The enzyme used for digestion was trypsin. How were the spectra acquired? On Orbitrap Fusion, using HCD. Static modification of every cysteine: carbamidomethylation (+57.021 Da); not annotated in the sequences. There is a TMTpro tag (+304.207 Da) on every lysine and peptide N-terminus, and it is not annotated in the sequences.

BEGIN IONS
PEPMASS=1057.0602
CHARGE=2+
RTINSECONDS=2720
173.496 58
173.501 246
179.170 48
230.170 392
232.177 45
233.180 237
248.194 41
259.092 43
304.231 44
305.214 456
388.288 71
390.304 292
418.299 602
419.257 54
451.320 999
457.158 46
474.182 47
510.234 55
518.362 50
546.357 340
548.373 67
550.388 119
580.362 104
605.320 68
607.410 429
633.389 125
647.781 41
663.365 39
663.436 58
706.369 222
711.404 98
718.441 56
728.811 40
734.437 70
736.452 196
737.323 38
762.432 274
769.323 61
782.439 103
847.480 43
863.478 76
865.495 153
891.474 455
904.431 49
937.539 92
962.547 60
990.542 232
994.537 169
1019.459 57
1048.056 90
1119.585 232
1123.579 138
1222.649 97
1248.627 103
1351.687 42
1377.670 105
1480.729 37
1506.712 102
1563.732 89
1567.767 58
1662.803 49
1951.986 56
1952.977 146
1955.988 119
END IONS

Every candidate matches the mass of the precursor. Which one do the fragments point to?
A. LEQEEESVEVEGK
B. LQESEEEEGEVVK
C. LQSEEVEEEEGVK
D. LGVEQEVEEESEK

C

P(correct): 99%
Annotated peaks: 451.320 -> y1, 550.388 -> y2, 607.410 -> y3, 736.452 -> y4, 865.495 -> y5, 994.537 -> y6, 1123.579 -> y7, 1222.649 -> y8, 1351.687 -> y9, 1480.729 -> y10, 1567.767 -> y11, 418.299 -> b1, 546.357 -> b2, 633.389 -> b3, 762.432 -> b4, 891.474 -> b5, 990.542 -> b6, 1119.585 -> b7, 1248.627 -> b8, 1377.670 -> b9, 1506.712 -> b10, 1563.732 -> b11, 1662.803 -> b12, 718.441 -> y4-H2O, 847.480 -> y5-H2O, 390.304 -> a1, 518.362 -> a2, 734.437 -> a4, 863.478 -> a5, 962.547 -> a6, 1048.056 -> p-H2O++, 259.092 -> internal-EE, 474.182 -> internal-QSEE, 305.214 -> intact tag